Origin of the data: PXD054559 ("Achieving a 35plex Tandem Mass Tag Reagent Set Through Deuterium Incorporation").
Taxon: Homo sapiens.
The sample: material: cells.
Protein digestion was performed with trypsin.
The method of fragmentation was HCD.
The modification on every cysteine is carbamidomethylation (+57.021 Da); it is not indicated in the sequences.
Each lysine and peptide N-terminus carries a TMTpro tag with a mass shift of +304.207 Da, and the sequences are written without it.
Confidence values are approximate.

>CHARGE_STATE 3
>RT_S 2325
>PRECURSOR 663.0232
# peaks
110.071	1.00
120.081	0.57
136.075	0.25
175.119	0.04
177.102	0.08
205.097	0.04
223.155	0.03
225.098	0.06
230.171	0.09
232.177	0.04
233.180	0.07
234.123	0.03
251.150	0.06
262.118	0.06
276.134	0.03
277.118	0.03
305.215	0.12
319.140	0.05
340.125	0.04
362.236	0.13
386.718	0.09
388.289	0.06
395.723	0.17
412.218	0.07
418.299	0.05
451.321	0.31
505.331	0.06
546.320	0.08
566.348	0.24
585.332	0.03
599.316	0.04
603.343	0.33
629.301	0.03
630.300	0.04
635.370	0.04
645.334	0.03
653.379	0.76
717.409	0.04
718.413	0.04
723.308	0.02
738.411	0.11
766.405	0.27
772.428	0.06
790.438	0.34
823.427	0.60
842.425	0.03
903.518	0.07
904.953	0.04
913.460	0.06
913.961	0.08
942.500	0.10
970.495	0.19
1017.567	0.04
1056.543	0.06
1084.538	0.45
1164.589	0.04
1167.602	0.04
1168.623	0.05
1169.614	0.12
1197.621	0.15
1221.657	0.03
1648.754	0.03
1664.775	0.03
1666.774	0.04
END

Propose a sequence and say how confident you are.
{"GPSGYGFNLHSDK": 0.99}

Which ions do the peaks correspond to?
451.321 y1
566.348 y2
653.379 y3
790.438 y4
395.723 y4²⁺
903.518 y5
1017.567 y6
1221.657 y8
362.236 b1
546.320 b3
603.343 b4
766.405 b5
823.427 b6
970.495 b7
1084.538 b8
1197.621 b9
635.370 y3-H2O
772.428 y4-H2O
386.718 y4-H2O²⁺
585.332 b4-H2O
738.411 a5
942.500 a7
1056.543 a8
177.102 internal GF-CO
205.097 internal GF
223.155 internal LH-CO
225.098 internal HS
234.123 internal FN-CO
251.150 internal LH
262.118 internal FN
319.140 internal GFN
340.125 internal HSD
110.071 imm(H)
120.081 imm(F)
136.075 imm(Y)
305.215 tag ion

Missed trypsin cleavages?
Count: 0.

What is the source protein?
Na(+)/H(+) exchange regulatory cofactor NHE-RF1 (NHERF1, O14745), residues 160 to 172.